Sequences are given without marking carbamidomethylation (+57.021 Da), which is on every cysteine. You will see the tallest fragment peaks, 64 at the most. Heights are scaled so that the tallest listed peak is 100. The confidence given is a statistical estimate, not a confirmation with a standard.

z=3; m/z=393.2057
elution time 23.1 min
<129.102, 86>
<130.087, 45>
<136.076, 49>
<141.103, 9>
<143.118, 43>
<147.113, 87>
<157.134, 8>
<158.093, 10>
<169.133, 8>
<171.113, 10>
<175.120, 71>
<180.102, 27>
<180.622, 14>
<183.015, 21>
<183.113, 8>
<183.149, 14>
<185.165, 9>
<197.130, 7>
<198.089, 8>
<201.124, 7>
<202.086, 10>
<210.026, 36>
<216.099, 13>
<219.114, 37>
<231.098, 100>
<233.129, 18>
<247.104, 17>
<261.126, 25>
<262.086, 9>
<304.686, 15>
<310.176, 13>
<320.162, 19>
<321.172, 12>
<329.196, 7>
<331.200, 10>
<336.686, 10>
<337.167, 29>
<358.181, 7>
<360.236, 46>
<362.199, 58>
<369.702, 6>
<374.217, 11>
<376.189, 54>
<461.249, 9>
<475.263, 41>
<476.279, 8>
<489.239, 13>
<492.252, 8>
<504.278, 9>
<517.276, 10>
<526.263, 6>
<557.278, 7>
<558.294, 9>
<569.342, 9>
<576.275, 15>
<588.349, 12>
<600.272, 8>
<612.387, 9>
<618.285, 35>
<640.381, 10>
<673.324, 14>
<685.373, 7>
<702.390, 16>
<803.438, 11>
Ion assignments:
* 175.12 = y1 +R
* 360.24 = y3 +GK
* 180.62 = y3²⁺
* 475.26 = y4 +D
* 588.35 = y5 +I
* 702.39 = y6 +N
* 803.44 = y7 +T
* 261.13 = b2 +IM[Oxidation]
* 158.09 = y1-NH3
* 197.13 = b2-CH4SO
* 526.26 = b5-CH4SO
* 233.13 = a2
Proposed peptide: IM[Oxidation]NTNIDGKR (0.99)
Modified residues: oxidation on M2
Error: +2.7 ppm
Backbone bonds with an ion: 7 of 9
Observed mass: 1176.595 Da

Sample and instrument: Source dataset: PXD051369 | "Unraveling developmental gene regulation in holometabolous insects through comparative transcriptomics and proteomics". The sample under study is from Bombyx mori. The sample: material: whole animal; time: pupa, day 3 post-pupation; stage: pupa. The proteins had been digested by trypsin. Fragmentation: HCD; instrument: Orbitrap Exploris 480.